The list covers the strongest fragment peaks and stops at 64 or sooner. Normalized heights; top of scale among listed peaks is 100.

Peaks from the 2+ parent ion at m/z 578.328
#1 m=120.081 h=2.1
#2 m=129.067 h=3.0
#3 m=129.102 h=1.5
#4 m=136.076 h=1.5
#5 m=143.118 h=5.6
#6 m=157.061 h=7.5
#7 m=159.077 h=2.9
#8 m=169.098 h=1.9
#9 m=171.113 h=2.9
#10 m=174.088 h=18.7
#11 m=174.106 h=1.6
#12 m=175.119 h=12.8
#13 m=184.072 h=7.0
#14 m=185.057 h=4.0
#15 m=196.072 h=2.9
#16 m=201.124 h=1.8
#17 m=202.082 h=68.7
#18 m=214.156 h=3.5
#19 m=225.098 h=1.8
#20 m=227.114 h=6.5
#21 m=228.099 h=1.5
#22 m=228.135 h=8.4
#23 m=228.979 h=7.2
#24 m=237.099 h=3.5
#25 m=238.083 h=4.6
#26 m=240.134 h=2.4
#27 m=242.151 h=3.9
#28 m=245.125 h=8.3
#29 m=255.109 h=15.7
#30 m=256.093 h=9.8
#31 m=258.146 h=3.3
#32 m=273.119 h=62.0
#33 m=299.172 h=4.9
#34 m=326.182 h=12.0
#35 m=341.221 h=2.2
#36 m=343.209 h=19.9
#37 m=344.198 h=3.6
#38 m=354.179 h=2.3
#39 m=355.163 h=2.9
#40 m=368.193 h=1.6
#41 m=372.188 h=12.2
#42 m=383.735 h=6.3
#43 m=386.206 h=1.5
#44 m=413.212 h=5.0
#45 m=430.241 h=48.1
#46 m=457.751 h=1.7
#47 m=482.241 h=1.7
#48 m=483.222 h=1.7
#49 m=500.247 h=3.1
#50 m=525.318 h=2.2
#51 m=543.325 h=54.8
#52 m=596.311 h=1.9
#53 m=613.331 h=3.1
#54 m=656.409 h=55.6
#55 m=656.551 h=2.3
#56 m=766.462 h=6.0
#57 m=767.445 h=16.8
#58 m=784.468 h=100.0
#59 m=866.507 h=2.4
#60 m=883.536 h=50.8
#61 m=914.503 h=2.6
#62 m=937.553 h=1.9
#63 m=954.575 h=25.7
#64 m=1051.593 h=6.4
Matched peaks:
m/z 175.12: y1
m/z 343.21: y3
m/z 430.24: y4
m/z 543.33: y5
m/z 656.41: y6
m/z 784.47: y7
m/z 883.54: y8
m/z 954.58: y9
m/z 202.08: b2
m/z 273.12: b3
m/z 372.19: b4
m/z 500.25: b5
m/z 613.33: b6
m/z 326.18: y3-17
m/z 413.21: y4-17
m/z 525.32: y5-18
m/z 766.46: y7-18
m/z 767.45: y7-17
m/z 383.74: y7-18(2+)
m/z 866.51: y8-17
m/z 937.55: y9-17
m/z 184.07: b2-18
m/z 185.06: b2-17
m/z 255.11: b3-18
m/z 256.09: b3-17
m/z 354.18: b4-18
m/z 355.16: b4-17
m/z 482.24: b5-18
m/z 483.22: b5-17
m/z 174.09: a2
m/z 245.13: a3
m/z 143.12: internal-AV-28
m/z 159.08: internal-SA
m/z 169.10: internal-PA
m/z 171.11: internal-AV
m/z 201.12: internal-LS
m/z 214.16: internal-QL-28
m/z 228.14: internal-VQ
m/z 240.13: internal-SAV-18
m/z 242.15: internal-QL
m/z 258.15: internal-SAV
m/z 299.17: internal-AVQ
m/z 341.22: internal-VQL
m/z 386.21: internal-SAVQ
First choice: NSAVQLLSPAR [99%]
Calculated monoisotopic mass: 1154.6408 Da | Backbone bonds with an ion: 8 of 10 | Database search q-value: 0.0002 | Observed mass: 1154.641 Da | Order taken from the database: N1-S2, P9-A10

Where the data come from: Experimental condition: organism: Metallosphaera javensis; material: whole cells; treatment: none (host monoculture). For digestion, trypsin was used. These are HCD spectra acquired on Orbitrap Exploris 480.